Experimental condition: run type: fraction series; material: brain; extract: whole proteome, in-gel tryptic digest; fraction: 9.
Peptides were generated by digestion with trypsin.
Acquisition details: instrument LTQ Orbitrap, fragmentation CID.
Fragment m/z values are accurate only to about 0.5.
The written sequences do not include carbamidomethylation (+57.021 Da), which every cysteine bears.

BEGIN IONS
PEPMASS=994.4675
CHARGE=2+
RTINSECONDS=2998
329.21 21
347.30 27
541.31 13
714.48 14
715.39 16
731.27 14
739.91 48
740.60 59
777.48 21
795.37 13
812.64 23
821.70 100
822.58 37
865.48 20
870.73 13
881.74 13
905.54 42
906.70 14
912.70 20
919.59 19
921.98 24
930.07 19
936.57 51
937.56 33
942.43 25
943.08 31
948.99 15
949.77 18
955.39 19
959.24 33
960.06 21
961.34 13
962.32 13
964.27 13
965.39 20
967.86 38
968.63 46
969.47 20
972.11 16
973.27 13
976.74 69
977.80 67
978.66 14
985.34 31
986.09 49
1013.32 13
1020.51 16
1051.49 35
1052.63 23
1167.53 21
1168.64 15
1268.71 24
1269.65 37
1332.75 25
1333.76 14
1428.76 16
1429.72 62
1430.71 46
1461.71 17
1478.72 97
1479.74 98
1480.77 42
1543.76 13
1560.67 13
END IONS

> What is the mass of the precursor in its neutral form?
It comes to 1986.920 Da, via (m/z − 1.00728) × 2.

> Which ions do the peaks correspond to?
{"777.48": "y7", "905.54": "y8 +K", "1020.51": "y9 +D", "1167.53": "y10 +F", "1268.71": "y11 +T", "1478.72": "y13 +PL", "739.91": "y13++", "347.30": "b3 +CSV", "968.63": "b8", "812.64": "y14-H2O++", "329.21": "b3-H2O", "821.70": "y14++ or b7", "985.34": "prec-H2O++", "906.70": "y8 13C", "969.47": "b8 13C", "1168.64": "y10 13C", "1479.74": "y13 13C"}

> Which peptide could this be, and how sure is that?
CSVYPLTFDKNENMAAK
Assignment confidence: very high

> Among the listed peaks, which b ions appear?
b3 and b8.

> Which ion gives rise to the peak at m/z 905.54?
The peak at m/z 905.54 is the ion y8, which here means the last 8 residues (KNENMAAK), charge 1+.